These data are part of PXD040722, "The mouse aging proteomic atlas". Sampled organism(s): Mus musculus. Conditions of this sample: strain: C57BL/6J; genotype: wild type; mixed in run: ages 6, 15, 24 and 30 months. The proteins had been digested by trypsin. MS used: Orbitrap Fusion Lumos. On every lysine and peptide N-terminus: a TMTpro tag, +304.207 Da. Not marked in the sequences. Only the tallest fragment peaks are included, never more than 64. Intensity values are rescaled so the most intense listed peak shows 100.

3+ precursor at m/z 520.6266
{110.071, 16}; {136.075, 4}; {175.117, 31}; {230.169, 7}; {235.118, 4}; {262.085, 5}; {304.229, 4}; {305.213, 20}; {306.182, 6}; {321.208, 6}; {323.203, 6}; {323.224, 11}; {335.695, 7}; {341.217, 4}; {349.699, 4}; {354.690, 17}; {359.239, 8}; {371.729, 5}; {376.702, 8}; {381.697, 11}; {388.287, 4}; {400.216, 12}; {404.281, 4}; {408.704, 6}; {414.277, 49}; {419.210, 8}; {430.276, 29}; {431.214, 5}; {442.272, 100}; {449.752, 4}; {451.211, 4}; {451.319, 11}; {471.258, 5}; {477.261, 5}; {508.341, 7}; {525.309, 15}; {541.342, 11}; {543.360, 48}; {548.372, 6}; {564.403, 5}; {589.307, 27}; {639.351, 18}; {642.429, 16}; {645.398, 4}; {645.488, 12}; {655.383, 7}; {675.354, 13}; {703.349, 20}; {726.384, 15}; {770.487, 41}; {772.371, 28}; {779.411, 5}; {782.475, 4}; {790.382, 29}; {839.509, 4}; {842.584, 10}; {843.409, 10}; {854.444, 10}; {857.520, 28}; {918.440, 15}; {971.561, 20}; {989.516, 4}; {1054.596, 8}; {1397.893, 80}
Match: HM(ox)NSAGVLAALR - secure, 99%
Modified residues: oxidation on M2
Formula: C60[13C]7H115N19[15N]2O19S
Calculated mass: 1558.8574 Da
Matched intensity: 67%
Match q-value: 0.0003
From protein: 3'(2'),5'-bisphosphate nucleotidase 1 (Bpnt1, Q9Z0S1)
Taxon: Mus musculus
Observed mass: 1558.858 Da
Order not shown by the fragments: A10-L11
Identified fragments:
110.071: imm(H)
175.117: y(1)
262.085: int M(ox)N
305.213: tag ion
341.217: int AGVL
359.239: y(3)
414.277: a(1)
430.276: y(4)
431.214: b(5) 2+
442.272: b(1)
451.211: b(6)-NH3 2+
525.309: b(2)-CH4SO
543.360: y(5)
589.307: b(2)
639.351: b(3)-CH4SO
642.429: y(6)
675.354: a(3)
703.349: b(3)
726.384: b(4)-CH4SO
770.487: y(8)
772.371: b(4)-H2O
790.382: b(4)
839.509: y(9)-H2O
843.409: b(5)-H2O
854.444: b(6)-CH4SO
857.520: y(9)
918.440: b(6)
971.561: y(10)
1054.596: y(11)-CH4SO